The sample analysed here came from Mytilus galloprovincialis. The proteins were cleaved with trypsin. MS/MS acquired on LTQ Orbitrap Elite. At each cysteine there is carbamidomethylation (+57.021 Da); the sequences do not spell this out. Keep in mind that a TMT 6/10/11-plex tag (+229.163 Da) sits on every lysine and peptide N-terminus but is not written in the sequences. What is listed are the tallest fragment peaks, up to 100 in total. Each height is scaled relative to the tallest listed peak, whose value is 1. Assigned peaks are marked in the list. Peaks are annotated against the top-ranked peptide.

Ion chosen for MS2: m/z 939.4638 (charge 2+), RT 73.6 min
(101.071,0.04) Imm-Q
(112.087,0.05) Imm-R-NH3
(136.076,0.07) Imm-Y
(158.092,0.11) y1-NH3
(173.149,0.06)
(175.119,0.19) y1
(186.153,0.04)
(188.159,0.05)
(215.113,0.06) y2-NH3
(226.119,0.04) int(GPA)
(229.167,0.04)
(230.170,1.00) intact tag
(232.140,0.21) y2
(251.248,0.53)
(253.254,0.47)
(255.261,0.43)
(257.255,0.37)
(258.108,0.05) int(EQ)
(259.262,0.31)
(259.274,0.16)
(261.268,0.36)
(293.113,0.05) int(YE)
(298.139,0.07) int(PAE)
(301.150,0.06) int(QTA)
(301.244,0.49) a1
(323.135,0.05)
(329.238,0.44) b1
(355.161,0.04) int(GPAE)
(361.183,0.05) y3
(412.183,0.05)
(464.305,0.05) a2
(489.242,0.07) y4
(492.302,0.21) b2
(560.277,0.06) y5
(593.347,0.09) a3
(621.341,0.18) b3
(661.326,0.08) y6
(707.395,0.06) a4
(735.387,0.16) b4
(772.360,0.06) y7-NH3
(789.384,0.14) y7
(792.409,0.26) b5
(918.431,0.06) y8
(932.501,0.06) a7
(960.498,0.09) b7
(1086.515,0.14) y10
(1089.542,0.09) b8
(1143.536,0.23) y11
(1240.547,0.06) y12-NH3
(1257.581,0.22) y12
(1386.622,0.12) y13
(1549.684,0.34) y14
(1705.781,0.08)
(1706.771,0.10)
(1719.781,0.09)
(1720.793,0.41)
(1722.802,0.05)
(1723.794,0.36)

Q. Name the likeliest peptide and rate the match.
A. VYENGPAEQTAQEGR (prob. 99%)